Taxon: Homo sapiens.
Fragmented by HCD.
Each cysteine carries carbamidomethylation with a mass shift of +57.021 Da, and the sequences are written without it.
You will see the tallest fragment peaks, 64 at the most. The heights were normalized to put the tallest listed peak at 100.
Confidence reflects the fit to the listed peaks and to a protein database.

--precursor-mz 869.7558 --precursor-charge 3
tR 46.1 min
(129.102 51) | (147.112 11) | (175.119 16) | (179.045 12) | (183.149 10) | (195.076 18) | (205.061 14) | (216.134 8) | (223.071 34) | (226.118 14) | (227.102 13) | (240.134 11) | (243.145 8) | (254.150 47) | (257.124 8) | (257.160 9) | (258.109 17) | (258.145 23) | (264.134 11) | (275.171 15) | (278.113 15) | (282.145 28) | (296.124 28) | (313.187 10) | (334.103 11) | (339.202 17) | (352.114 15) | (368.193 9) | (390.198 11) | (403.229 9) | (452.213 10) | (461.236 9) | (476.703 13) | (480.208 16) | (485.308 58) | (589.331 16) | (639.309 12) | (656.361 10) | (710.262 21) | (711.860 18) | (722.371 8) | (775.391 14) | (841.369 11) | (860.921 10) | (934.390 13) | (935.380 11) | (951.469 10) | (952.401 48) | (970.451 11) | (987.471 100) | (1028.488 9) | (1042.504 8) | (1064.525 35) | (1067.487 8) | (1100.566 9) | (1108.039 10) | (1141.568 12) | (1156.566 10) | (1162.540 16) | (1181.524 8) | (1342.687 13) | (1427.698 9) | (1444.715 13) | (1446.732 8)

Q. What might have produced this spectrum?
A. (pyro)-QSPPSPELTSEENKIPDADKANEK
Est. probability: 0.99

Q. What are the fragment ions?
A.
129.102  y1-H2O
147.112  y1
258.145  y2-H2O
264.134  internal SPP-H2O
278.113  b3-H2O
282.145  internal SPP
296.124  b3
390.198  y3
452.213  a5
461.236  y4
480.208  b5
589.331  y5
775.391  y7
951.469  y17++
970.451  y9-NH3
987.471  y9
1064.525  y19++
1100.566  y10
1108.039  y20++
1156.566  y21++
1342.687  y12

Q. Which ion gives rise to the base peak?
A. Identity of m/z 987.471: y9 - the last 9 residues (PDADKANEK), charge 1+.

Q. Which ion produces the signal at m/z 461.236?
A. m/z 461.236 is y4: the last 4 residues (ANEK), charge 1+.

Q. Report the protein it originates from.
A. Heat shock protein 105 kDa (HSPH1, Q92598), residues 553 to 576.